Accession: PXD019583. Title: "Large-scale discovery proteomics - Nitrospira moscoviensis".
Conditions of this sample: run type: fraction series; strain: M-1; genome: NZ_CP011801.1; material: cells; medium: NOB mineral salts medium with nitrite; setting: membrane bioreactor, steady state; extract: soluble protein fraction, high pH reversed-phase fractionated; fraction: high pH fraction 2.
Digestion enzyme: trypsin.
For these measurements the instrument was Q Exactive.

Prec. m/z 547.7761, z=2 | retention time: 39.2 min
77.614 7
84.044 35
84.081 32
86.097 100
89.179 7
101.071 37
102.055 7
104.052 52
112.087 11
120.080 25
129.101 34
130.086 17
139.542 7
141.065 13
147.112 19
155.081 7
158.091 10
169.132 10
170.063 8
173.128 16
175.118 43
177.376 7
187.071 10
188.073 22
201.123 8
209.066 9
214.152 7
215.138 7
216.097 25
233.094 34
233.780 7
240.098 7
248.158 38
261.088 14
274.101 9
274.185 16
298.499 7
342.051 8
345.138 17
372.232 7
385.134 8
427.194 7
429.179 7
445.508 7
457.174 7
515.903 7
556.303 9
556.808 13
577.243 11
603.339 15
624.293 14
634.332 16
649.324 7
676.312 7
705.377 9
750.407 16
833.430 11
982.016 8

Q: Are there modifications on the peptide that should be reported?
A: No modifications to list.

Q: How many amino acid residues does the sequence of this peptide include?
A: The peptide has 9 residues.

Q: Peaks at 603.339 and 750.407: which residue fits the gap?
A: The spacing of 147.068 matches phenylalanine (F), whose residue mass is 147.068.

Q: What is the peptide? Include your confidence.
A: TNEFTVEVR
Posterior probability: 99%
Alternative assignments: n/a

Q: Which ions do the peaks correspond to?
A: y1 (175.12), y2 (274.19), y5 (603.34), y6 (750.41), b2 (216.10), b3 (345.14), y1-NH3 (158.09), imm(E-H2O) (84.04), imm(E) (102.06), imm(R-NH3) (112.09), imm(F) (120.08)